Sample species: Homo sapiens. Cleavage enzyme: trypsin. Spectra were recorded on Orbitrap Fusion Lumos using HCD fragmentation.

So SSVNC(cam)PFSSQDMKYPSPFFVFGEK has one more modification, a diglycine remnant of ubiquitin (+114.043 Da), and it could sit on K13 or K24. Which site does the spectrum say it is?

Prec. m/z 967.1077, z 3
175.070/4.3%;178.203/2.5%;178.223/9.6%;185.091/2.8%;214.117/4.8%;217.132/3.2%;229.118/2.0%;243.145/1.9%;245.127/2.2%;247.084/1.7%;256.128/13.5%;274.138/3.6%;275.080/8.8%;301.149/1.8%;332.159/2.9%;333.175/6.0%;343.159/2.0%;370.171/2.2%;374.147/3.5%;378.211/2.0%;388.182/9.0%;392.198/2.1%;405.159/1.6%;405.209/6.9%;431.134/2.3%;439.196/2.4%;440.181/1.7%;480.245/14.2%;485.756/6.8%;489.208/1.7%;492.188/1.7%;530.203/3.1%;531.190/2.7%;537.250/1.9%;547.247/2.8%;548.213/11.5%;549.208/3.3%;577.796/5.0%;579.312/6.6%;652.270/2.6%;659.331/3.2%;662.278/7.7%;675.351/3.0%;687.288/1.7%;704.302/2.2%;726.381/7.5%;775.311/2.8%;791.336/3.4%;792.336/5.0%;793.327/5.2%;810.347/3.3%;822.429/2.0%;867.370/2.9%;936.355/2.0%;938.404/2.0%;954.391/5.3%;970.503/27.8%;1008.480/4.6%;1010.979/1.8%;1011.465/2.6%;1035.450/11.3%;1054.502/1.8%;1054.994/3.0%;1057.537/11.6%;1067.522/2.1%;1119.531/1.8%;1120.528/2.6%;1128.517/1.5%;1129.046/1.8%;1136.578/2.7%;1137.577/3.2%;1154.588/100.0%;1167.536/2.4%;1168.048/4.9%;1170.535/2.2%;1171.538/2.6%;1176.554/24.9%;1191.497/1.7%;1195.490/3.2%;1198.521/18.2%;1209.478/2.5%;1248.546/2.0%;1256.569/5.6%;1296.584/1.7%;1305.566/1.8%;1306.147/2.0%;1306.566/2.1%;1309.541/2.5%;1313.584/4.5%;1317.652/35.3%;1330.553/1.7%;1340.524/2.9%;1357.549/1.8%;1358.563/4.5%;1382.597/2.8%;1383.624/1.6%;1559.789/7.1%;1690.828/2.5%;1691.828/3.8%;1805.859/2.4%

Site: K13. Peptide: SSVNC(cam)PFSSQDMK(gg)YPSPFFVFGEK. y8 at 970.503, y10 at 1154.588 and y11 at 1317.652: consistent with K13, not with K24.

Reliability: very strong, 99%
Peak assignments:
1154.588: y10
1317.652: y11
970.503: y8
1176.554: y19++
480.245: y4
256.128: b3-H2O
1057.537: y9
548.213: b5
388.182: b4
275.080: internal NC(cam)
662.278: internal PFSSQD
726.381: y6
1559.789: y12
485.756: y8++
579.312: y5
333.175: y3
1256.569: y20++
577.796: y10++
792.336: b7
1168.048: y19-NH3++
214.117: internal VN
1313.584: y21++
175.070: b2
1691.828: y13 isotope
274.138: b3
374.147: internal VNC(cam)
1137.577: y10-H2O isotope
217.132: internal PF-CO
659.331: y11++
530.203: b5-H2O
1054.994: y17++ isotope
675.351: internal PSPFFV
332.159: internal PFS
1340.524: b12
185.091: internal PS
775.311: b7-NH3
547.247: internal PFSSQ
1136.578: y10-H2O
531.190: b5-NH3
1209.478: b11
1690.828: y13
1167.536: y19-H2O++
1805.859: y14
245.127: internal PF
370.171: b4-H2O
392.198: internal PFF
537.250: internal MK(gg)Y
1054.502: y17++
1010.979: y16++
301.149: internal SVN
492.188: internal C(cam)PFS
247.084: internal NC(cam)-CO
405.159: internal C(cam)PF